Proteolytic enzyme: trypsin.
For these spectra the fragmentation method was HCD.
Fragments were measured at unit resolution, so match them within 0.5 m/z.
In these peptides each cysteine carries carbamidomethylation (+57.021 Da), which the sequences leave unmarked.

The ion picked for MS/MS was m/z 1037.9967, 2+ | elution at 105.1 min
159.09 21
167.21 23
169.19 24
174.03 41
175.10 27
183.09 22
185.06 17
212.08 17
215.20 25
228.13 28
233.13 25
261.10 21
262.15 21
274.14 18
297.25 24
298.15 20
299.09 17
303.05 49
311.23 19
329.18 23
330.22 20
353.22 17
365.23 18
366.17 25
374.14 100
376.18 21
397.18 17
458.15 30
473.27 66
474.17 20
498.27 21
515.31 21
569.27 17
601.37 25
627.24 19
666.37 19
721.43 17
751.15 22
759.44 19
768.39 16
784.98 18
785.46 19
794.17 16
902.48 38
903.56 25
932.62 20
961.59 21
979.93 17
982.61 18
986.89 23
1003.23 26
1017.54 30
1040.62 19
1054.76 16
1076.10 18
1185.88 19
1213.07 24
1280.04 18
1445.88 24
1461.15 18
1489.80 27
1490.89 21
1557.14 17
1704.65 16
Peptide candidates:
1. (+42.01)-MEAVLTEELDEEEQLVR (confidence 99%)
Elemental formula: C87H143N21O35S; Theoretical neutral mass: 2073.9776 Da; Error: +0.6 ppm; Matched intensity: 33%; Backbone bonds with an ion: 10 of 16; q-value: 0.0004; Neutral mass: 2073.979 Da; Residues the ladder does not order: T6-L9, Q14-L15
Assigned peaks: 175.10 is y1, 274.14 is y2, 515.31 is y4, 902.48 is y7, 1017.54 is y8, 1489.80 is y12, 174.03 is b1, 303.05 is b2, 374.14 is b3, 473.27 is b4, 498.27 is y4-NH3, 474.17 is b4 iso1, 903.56 is y7 iso1, 1490.89 is y12 iso1